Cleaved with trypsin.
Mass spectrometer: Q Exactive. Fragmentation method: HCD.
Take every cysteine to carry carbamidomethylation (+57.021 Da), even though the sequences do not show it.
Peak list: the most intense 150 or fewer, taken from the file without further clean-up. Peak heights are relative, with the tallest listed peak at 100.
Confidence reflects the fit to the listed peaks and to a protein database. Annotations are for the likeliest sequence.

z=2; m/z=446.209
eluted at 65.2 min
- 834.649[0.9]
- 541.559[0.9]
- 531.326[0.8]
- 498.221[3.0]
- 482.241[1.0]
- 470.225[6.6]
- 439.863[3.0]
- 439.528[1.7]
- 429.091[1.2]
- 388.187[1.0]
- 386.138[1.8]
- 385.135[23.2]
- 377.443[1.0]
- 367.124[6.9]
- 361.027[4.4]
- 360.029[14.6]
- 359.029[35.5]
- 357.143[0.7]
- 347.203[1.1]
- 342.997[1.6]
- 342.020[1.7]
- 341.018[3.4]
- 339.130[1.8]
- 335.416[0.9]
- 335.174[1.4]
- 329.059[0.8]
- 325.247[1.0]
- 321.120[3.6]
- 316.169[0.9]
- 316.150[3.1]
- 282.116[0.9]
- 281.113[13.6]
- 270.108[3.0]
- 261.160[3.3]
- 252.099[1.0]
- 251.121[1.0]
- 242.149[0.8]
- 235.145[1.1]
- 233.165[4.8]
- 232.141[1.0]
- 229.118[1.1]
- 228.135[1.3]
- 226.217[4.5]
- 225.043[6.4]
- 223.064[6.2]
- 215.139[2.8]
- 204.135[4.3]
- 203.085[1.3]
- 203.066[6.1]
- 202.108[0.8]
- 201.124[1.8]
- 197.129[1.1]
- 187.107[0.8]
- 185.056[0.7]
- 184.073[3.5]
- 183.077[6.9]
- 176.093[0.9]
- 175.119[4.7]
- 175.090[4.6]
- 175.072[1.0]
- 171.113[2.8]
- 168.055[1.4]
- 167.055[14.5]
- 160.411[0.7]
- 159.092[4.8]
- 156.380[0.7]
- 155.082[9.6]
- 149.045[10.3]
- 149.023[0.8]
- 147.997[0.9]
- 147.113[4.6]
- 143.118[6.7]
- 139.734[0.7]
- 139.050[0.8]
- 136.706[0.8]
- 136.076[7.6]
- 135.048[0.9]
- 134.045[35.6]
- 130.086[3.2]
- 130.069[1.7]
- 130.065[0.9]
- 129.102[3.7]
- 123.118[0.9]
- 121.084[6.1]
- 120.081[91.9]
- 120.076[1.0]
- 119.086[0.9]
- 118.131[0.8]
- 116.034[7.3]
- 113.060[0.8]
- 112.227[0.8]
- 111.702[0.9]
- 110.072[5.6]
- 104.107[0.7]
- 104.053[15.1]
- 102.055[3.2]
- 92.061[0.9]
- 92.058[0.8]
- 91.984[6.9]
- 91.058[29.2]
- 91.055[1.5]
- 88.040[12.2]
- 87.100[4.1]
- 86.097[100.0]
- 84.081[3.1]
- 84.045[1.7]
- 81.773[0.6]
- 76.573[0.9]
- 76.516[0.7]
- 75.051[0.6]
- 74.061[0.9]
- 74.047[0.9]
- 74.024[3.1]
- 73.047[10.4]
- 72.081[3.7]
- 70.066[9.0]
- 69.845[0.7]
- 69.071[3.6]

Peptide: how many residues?
Number of residues: 8.

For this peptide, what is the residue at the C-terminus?
It is aspartate (D).

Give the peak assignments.
84.045 (a(1)); 86.097 (immonium L/I); 87.100 (immonium L/I isotope); 88.040 (immonium D); 116.034 (y(1)-18); 120.081 (immonium F); 121.084 (immonium F isotope); 134.045 (y(1)); 135.048 (y(1) isotope); 155.082 (a(2)); 175.072 (internal SD-28); 183.077 (b(2)); 185.056 (internal SD-18); 201.124 (internal DI-28); 203.066 (internal SD); 229.118 (internal DI); 233.165 (internal IF-28); 252.099 (b(3)-18); 261.160 (internal IF); 270.108 (b(3)); 281.113 (y(2)); 282.116 (y(2) isotope); 316.150 (internal SDI); 357.143 (a(4)); 367.124 (b(4)-18); 385.135 (b(4)); 386.138 (b(4) isotope); 470.225 (a(5)); 498.221 (b(5))

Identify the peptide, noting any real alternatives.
{"[Gln->pyro-Glu]-QASDIIFD": "almost certain, 98%"}

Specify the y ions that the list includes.
y1 and y2.

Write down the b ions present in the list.
b2, b3, b4 and b5.

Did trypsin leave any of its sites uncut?
No.